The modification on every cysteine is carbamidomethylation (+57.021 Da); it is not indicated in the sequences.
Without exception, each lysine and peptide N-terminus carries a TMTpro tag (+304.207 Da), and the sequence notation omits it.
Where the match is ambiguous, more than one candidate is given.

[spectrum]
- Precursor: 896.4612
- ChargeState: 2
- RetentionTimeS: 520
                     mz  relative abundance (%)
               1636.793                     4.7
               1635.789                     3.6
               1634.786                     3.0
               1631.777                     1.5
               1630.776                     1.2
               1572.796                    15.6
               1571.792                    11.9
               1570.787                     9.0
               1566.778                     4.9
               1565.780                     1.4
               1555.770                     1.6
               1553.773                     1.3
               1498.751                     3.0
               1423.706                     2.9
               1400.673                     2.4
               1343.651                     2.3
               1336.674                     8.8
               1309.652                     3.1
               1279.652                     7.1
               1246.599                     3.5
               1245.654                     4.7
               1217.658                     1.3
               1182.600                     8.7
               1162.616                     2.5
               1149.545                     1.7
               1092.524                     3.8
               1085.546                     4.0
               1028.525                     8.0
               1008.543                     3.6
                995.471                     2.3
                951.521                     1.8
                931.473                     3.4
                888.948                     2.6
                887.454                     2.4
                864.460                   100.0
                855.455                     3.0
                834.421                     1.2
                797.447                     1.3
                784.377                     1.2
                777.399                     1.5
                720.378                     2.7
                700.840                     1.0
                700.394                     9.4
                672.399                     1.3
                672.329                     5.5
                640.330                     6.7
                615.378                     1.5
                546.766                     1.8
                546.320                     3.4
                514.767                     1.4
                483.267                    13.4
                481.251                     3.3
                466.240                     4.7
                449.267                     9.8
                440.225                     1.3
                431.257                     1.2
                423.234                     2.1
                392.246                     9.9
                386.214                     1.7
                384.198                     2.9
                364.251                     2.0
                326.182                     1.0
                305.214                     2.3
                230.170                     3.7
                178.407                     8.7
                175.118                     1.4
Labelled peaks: 175.118 [y1 +R], 386.214 [y4 +PGG], 483.267 [y5 +P], 784.377 [y8 +PGM[+15.9949]], 995.471 [y11 +PGG], 1092.524 [y12 +P], 546.766 [y12++], 1149.545 [y13 +G], 1246.599 [y14 +P], 1343.651 [y15 +P], 672.329 [y15++], 1400.673 [y16 +G], 700.840 [y16++], 392.246 [b1 +S], 449.267 [b2 +G], 546.320 [b3 +P], 700.394 [b5 +PG], 797.447 [b6 +P], 951.521 [b8 +PG], 1008.543 [b9 +G], 1162.616 [b11 +PG], 1309.652 [b12 +M[+15.9949]], 466.240 [y5-NH3], 720.378 [y8-CH4SO], 777.399 [y9-CH4SO], 834.421 [y10-CH4SO], 931.473 [y11-CH4SO], 1028.525 [y12-CH4SO], 514.767 [y12-CH4SO++], 1085.546 [y13-CH4SO], 1182.600 [y14-CH4SO], 1279.652 [y15-CH4SO], 640.330 [y15-CH4SO++], 1336.674 [y16-CH4SO], 431.257 [b2-H2O], 1245.654 [b12-CH4SO], 364.251 [a1], 672.399 [a5], 864.460 [precursor-CH4SO++], 887.454 [precursor-H2O++], 305.214 [intact tag]
Match: SGPPGPPGGPGM[+15.9949]PPGGR, very high, 99%
Mods: oxidation on M12 | Molecular formula: C71[13C]7H123N21[15N]2O23S | Intensity explained: 73% | Cleavages seen: 12 of 16 | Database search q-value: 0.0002 | Neutral mass: 1790.908 Da

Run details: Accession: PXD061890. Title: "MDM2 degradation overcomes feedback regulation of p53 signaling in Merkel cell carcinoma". Species sampled: Homo sapiens. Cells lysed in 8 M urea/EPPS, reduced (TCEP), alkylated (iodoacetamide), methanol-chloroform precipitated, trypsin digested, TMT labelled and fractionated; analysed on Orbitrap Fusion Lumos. Proteins were cut into peptides with trypsin. The instrument in this experiment was Orbitrap Fusion Lumos; ions were fragmented by HCD.